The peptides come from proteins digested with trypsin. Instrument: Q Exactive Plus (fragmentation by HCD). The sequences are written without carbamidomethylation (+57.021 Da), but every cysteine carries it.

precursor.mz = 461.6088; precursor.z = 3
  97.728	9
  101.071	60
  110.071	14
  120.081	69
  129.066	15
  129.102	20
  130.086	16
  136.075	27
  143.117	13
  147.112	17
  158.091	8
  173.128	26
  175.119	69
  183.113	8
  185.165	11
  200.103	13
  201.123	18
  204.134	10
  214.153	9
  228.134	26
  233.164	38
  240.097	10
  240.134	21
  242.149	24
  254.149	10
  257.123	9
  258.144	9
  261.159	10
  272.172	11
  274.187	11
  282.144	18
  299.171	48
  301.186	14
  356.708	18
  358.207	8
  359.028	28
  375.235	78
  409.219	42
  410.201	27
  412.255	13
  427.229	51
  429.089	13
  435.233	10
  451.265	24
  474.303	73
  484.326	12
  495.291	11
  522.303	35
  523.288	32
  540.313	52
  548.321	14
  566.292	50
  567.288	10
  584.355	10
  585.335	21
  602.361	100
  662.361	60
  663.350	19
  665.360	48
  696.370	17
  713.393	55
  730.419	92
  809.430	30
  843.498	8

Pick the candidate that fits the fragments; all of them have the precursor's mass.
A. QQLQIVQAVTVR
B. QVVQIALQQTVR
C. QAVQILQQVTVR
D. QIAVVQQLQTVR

C, peptide QAVQILQQVTVR. The number of matched b and y ions is 5 for A, 4 for B, 11 for C and 5 for D.

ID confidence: very high
Matched peaks:
mz,ion
175.119,y(1) +R
274.187,y(2) +V
375.235,y(3) +T
474.303,y(4) +V
602.361,y(5) +Q
730.419,y(6) +Q
843.498,y(7) +L
200.103,b(2) +QA
299.171,b(3) +V
427.229,b(4) +Q
540.313,b(5) +I
158.091,y(1)-NH3
358.207,y(3)-NH3
584.355,y(5)-H2O
585.335,y(5)-NH3
713.393,y(6)-NH3
356.708,y(6)-H2O++
282.144,b(3)-NH3
409.219,b(4)-H2O
410.201,b(4)-NH3
522.303,b(5)-H2O
523.288,b(5)-NH3
101.071,a(1)
173.128,internal VT-CO
183.113,internal VT-H2O
201.123,internal VT
214.153,internal QI-CO
228.134,internal VQ
242.149,internal QI
257.123,internal QQ
412.255,internal AVQI